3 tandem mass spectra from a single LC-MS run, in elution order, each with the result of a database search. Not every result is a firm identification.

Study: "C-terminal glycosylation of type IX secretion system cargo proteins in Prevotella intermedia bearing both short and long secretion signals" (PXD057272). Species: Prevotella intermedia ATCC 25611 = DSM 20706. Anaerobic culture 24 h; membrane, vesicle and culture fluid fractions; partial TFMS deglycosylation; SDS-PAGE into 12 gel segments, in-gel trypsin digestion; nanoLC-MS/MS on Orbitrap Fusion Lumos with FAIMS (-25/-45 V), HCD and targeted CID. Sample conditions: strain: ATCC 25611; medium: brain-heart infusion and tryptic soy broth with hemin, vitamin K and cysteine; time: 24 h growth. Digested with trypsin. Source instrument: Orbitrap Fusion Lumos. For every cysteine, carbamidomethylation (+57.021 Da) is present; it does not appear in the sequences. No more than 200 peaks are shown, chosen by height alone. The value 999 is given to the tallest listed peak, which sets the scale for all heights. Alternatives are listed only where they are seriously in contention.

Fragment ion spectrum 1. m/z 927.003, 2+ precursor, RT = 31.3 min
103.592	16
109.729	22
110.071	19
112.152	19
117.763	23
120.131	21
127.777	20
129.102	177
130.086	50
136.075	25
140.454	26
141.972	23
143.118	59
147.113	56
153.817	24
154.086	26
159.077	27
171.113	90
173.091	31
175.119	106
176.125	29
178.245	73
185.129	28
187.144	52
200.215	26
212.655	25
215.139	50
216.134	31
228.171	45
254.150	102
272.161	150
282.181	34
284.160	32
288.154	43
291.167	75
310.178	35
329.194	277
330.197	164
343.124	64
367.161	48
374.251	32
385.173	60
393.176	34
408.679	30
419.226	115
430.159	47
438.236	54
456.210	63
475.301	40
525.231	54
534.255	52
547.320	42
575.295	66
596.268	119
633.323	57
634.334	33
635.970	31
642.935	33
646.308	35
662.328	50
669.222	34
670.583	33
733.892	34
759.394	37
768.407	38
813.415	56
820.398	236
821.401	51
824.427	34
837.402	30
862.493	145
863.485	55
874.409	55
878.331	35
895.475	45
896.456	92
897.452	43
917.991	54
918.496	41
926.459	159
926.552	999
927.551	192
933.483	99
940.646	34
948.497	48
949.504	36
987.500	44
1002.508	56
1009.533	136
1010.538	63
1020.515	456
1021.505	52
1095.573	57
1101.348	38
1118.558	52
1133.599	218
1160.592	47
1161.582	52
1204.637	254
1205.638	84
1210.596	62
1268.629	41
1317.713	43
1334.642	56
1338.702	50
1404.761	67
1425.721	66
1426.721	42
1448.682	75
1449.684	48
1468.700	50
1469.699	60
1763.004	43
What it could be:
1) KVTVSKDFTTIVDGAGSK | 0.45
2) KVTVSKDFTTLVDGAGSK | 0.45
The I/L forms fit the peaks equally well.
Fragment annotation (top candidate):
129.102 → y(1)-H2O
419.226 → y(5)
291.167 → y(3)
1425.721 → y(14)
1210.596 → y(12)
633.323 → y(7)
1095.573 → y(11)
813.415 → y(16)++
147.113 → y(1)
917.991 → prec-H2O++
534.255 → y(6)
130.086 → y(1)-NH3
1338.702 → y(13)
948.497 → y(10)
228.171 → b(2)
1426.721 → y(14) M+1
918.496 → prec-H2O++ M+1
949.504 → y(10) M+1
216.134 → y(2)-H2O

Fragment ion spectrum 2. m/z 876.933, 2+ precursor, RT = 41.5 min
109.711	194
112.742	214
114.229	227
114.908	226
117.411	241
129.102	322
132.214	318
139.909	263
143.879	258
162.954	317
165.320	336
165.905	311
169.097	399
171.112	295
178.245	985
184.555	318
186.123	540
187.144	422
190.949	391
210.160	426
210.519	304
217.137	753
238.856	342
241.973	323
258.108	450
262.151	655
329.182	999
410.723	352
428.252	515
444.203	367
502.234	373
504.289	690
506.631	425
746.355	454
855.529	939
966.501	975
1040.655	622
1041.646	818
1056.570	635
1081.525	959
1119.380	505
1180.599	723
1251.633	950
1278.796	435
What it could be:
1) MLQEAVDSLFDNSRK | 0.90
Matched intensity: 29% | Organism: Prevotella intermedia | Stretches of unproven order: M1-E4, S8-D11, N12-K15
Fragment annotation:
966.501 → y(8)
1081.525 → y(9)
1251.633 → y(11)
217.137 → a(2)
1180.599 → y(10)
504.289 → y(4)
746.355 → y(13)-NH3++
502.234 → b(4)
129.102 → y(1)-H2O

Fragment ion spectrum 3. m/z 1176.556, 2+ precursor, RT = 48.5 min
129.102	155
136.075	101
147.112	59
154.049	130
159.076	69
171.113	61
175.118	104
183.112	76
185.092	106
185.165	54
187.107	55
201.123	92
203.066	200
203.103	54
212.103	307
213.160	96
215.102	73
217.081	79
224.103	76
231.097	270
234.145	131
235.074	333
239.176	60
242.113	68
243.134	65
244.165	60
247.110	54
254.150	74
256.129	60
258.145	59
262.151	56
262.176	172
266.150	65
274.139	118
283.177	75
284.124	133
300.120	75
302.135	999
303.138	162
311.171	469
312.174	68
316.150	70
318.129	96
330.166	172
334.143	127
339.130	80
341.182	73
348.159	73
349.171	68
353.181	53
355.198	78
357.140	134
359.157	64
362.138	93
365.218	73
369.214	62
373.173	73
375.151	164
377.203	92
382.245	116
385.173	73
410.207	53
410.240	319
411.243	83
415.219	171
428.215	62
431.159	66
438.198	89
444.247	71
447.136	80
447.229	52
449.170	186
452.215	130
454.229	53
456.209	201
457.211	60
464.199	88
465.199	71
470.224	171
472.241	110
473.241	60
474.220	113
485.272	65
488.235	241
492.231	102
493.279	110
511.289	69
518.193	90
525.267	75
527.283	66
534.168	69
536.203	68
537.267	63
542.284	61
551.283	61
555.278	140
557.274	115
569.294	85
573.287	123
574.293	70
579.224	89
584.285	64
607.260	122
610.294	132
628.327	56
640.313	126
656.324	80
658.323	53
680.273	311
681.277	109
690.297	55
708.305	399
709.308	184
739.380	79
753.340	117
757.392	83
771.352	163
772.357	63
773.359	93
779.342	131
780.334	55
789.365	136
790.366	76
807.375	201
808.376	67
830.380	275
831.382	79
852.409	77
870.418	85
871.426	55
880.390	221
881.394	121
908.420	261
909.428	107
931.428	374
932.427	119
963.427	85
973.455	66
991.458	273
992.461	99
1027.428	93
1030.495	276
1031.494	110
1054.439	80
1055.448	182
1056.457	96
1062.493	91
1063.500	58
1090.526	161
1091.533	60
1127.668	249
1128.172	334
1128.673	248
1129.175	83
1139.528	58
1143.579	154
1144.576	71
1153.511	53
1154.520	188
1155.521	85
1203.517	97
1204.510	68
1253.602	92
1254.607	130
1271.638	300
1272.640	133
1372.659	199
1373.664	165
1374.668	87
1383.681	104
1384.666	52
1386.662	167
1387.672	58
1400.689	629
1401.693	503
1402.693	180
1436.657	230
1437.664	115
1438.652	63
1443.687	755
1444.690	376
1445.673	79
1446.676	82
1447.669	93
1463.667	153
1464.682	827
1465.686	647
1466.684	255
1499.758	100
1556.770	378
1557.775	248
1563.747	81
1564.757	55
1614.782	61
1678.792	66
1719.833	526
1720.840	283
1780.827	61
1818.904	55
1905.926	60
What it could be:
1) SDVLGTTDVPNVVM(+15.99)TVTDDDSR | 0.90
Matched intensity: 27% | Stretches of unproven order: S1-D2, P10-V12, M14-D20
Fragment annotation:
302.135 → b(3)
1464.682 → y(13)
1465.686 → y(13) M+1
311.171 → int(VPN)
410.240 → int(VPNV)
1466.684 → y(13) M+2
203.066 → b(2)
1154.520 → y(10)
1055.448 → y(9)
415.219 → b(4)
375.151 → int(GTTD)
771.352 → b(8)-H2O
303.138 → b(3) M+1
555.278 → b(6)-H2O
789.365 → b(8)
284.124 → b(3)-H2O
573.287 → b(6)
274.139 → a(3)
557.274 → int(PNVVM(+15.99))
472.241 → b(5)
175.118 → y(1)
1056.457 → y(9) M+1
318.129 → int(TTD)
773.359 → y(14)-H2O++
1447.669 → y(13)-H2O M+1
1155.521 → y(10) M+1
870.418 → b(9)-H2O
411.243 → int(VPNV) M+1
1446.676 → y(13)-H2O
1563.747 → y(14)
447.136 → int(TDDD)
656.324 → b(7)-H2O
790.366 → b(8) M+1
300.120 → int(TTD-H2O)
348.159 → int(VM(+15.99)T)
444.247 → a(5)
316.150 → int(TDV)
574.293 → b(6) M+1
312.174 → int(VPN) M+1
1678.792 → y(15)
772.357 → b(8)-H2O M+1
473.241 → b(5) M+1
262.151 → y(2)
871.426 → b(9)-H2O M+1
1564.757 → y(14) M+1
658.323 → int(PNVVM(+15.99)T)
454.229 → b(5)-H2O
447.229 → int(VVM(+15.99)T)
Likely interfering peptide: SM(+15.99)VDSVYLGDQLVTGYSNFSR (2+), giving b(2) 235.074, b(3) 334.143, b(4) 449.170, b(5) 536.203, y(5) 610.294, y(7) 830.380, y(8) 931.428, y(9) 1030.495, y(10) 1143.579, y(11) 1271.638, y(12) 1386.662, y(13) 1443.687, y(14) 1556.770, y(15) 1719.833, y(16) 1818.904, y(17) 1905.926